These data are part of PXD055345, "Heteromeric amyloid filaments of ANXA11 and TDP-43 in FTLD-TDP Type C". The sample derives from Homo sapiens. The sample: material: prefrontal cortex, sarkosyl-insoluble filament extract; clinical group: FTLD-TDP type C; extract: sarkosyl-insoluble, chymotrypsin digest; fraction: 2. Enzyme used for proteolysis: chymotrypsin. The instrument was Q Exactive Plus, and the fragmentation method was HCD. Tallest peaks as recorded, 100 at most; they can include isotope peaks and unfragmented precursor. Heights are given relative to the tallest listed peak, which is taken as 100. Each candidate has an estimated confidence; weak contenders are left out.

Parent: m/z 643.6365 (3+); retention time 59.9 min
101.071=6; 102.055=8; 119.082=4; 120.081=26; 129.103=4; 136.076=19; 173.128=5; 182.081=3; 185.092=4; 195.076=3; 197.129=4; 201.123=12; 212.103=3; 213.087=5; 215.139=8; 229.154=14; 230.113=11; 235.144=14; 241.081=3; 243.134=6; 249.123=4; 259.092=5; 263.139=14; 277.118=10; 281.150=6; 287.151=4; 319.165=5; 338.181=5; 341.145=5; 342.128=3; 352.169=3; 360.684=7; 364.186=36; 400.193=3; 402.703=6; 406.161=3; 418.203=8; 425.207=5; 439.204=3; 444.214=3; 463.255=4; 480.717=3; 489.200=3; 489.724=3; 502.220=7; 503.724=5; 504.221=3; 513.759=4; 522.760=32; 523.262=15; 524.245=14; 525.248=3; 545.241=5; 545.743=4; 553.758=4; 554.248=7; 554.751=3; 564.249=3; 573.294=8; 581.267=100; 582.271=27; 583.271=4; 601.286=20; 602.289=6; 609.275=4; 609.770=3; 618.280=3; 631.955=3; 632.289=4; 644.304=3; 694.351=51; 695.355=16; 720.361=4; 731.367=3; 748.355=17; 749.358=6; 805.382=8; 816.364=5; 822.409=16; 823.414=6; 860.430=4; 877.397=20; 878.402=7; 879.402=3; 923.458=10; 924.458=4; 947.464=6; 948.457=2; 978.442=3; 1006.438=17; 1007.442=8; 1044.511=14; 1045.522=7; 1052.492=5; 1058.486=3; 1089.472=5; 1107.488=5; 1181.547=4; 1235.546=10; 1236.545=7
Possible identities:
  GRC[Carbamidomethyl]QVFEETQIGGERY [99%]
Modified residues: carbamidomethylation on C3 | Theoretical neutral mass: 1927.8847 Da | Precursor error: +1.6 ppm | Intensity explained: 65% | Bonds covered: 11 of 15 | Protein match: T-complex protein 1 subunit eta (CCT7, Q99832) | Protein's organism: Homo sapiens | Residues whose order the peaks leave open: G1-Q4, G13-E14
Peak assignments:
m/z 581.267: y5
m/z 694.351: y6
m/z 582.271: y5 M+1
m/z 120.081: F immonium
m/z 601.286: b5
m/z 877.397: b7
m/z 136.076: Y immonium
m/z 748.355: b6
m/z 1006.438: b8
m/z 822.409: y7
m/z 695.355: y6 M+1
m/z 524.245: y4
m/z 230.113: TQ internal
m/z 1235.546: b10
m/z 277.118: FE internal
m/z 923.458: y8
m/z 573.294: a5
m/z 805.382: y7-NH3
m/z 1007.442: b8 M+1
m/z 102.055: E immonium
m/z 502.220: b4
m/z 878.402: b7 M+1
m/z 1236.545: b10 M+1
m/z 554.248: b9^2
m/z 749.358: b6 M+1
m/z 402.703: y7-H2O^2
m/z 101.071: Q immonium
m/z 602.289: b5 M+1
m/z 823.414: y7 M+1
m/z 1089.472: b9-H2O
m/z 338.181: y2
m/z 1052.492: y9
m/z 545.241: b9-H2O^2
m/z 259.092: EE internal
m/z 503.724: b8^2
m/z 1107.488: b9
m/z 249.123: FE-CO internal
m/z 924.458: y8 M+1
m/z 720.361: a6
m/z 545.743: b9-H2O^2 M+1
m/z 1181.547: y10
m/z 583.271: y5 M+2
m/z 609.275: b10-H2O^2
m/z 978.442: a8
m/z 182.081: y1
m/z 241.081: EE-H2O internal
m/z 554.751: b9^2 M+1
m/z 439.204: b7^2
m/z 525.248: y4 M+1
m/z 504.221: b8^2 M+1
m/z 400.193: GGER internal
m/z 212.103: TQ-H2O internal
m/z 406.161: FEE internal
m/z 879.402: b7 M+2
m/z 618.280: b10^2